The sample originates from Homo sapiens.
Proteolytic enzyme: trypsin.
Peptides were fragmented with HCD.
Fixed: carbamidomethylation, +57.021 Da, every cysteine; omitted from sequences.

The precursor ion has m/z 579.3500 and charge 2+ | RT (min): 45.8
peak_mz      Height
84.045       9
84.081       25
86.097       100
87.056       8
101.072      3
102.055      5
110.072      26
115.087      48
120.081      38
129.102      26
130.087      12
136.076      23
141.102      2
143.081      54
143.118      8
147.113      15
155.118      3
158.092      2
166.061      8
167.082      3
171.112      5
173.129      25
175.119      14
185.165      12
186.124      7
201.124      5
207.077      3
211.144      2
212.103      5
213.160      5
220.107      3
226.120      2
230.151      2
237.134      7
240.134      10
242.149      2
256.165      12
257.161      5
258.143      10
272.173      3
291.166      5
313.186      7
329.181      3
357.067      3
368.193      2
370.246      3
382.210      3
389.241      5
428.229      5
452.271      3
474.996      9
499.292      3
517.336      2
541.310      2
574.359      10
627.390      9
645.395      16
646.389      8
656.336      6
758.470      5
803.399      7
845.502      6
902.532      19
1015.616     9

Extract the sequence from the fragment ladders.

Precursor m/z 579.3500, charge 2+, neutral mass 1156.685 Da.

Starting from water plus a proton (19.018), the y series reads from the C-terminus:
y1 147.113: +128.095 = K
y3 389.241: +242.128 = a gap that fits E + L/I, or K + N (order open)
y4 517.336: +128.095 = K
y5 574.359: +57.023 = G
y6 645.395: +71.036 = A
y7 758.470: +113.075 = L/I
y8 845.502: +87.032 = S
y9 902.532: +57.030 = G
y10 1015.616: +113.084 = L/I
Remainder from the last y ion to MH+: 142.08 = perhaps A + A

The b ions, taken from the N-terminus, build up from a proton (1.007):
b(n) 143.081: +142.074 = perhaps A + A
b(n) 256.165: +113.084 = L/I
b(n) 313.186: +57.021 = G

These steps get as far as <gap 142.074>LGSLAGK<gap 242.128>K, leaving the gaps open. L stands for leucine or isoleucine, which have the same mass.

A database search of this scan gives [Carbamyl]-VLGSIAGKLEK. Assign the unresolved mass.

142.074 = [Carbamyl]-V (calculated 142.074)
242.128 = LE (calculated 242.127)
Total: 1156.682 Da calculated, 1156.685 Da from the precursor.

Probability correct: 0.99
Explained peaks:
86.097 → immonium L/I
143.081 → b1
115.087 → a1
129.102 → y1-H2O
173.129 → int. SI-CO
84.081 → immonium K-NH3
902.532 → y9
645.395 → y6
147.113 → y1
256.165 → b2
130.087 → y1-NH3
258.143 → y2-H2O
574.359 → y5
1015.616 → y10
84.045 → immonium E-H2O
627.390 → y6-H2O
143.118 → int. LG-CO
186.124 → int. GK
313.186 → b3
845.502 → y8
758.470 → y7
201.124 → int. SI
102.055 → immonium E
257.161 → int. AGK
171.112 → int. LG
389.241 → y3
370.246 → int. IAGK
329.181 → int. GSIA
382.210 → b4-H2O
242.149 → int. IAG
517.336 → y4